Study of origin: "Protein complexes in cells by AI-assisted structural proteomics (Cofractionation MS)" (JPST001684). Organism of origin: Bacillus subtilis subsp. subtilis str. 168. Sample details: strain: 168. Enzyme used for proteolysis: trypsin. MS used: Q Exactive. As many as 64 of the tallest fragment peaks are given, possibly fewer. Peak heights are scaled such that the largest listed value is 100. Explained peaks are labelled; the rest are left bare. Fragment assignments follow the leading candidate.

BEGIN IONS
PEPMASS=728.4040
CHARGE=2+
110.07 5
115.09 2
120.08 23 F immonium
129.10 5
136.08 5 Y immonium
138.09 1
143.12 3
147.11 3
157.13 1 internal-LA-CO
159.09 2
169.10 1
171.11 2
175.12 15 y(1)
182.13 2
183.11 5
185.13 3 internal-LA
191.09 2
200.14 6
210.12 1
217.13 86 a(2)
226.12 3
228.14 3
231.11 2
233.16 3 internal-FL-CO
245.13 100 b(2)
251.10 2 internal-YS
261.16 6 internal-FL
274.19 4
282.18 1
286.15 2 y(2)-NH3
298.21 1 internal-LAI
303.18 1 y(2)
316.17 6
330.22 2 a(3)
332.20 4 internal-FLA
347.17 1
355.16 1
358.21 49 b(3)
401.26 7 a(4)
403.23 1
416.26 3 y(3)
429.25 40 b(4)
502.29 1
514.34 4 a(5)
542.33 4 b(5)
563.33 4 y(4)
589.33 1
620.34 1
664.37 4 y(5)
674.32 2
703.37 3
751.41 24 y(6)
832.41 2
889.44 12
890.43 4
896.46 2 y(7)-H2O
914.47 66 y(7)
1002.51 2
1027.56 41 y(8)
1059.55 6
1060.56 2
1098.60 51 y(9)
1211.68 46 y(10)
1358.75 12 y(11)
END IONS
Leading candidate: PFLAIYSTFLQR 0.99
Mods: none | Formula: C71H106N16O17 | Matched intensity: 86% | Bond coverage: 11 of 11 | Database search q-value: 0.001 | Protein's organism: Bacillus subtilis | Measured neutral mass: 1454.793 Da